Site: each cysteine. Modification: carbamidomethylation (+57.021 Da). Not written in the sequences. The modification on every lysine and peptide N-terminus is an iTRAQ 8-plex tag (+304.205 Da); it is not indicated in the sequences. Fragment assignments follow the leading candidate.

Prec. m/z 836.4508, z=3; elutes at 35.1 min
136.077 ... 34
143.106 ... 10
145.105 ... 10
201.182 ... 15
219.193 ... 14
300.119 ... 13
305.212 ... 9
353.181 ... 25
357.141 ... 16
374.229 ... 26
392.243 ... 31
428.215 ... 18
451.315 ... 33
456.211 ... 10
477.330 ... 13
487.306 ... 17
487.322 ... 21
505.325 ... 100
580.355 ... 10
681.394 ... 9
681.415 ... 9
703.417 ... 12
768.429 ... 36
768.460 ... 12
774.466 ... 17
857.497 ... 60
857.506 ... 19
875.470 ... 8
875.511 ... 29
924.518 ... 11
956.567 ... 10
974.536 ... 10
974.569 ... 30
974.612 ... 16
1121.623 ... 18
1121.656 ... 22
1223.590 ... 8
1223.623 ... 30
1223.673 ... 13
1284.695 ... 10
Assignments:
y1	451.315
y2	580.355
y3	681.415
y4	768.429
y6	924.518
y9	1223.623
b1	392.243
b2	505.325
b4	703.417
b5	774.466
b6	875.511
b7	974.569
b8	1121.656
b9	1284.695
b2-H2O	487.322
b6-H2O	857.506
b7-H2O	956.567
a2	477.330
internal PSD	300.119
Imm-Y	136.077
intact tag	305.212
Match: SIPTATVFYPSDGVSTEK
Chance of being right: 0.99
PTMs: only the fixed ones; Calculated mass: 2506.3416 Da; Error: -4.4 ppm; Backbone bonds with an ion: 13 of 17; Observed mass: 2506.331 Da; Stretches of unproven order: P3-T4, P10-D12, G13-V14

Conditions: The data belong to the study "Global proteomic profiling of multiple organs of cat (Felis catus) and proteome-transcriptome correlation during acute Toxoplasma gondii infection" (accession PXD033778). Source organism: Felis catus. The peptides result from digestion with trypsin. Acquired on TripleTOF 5600.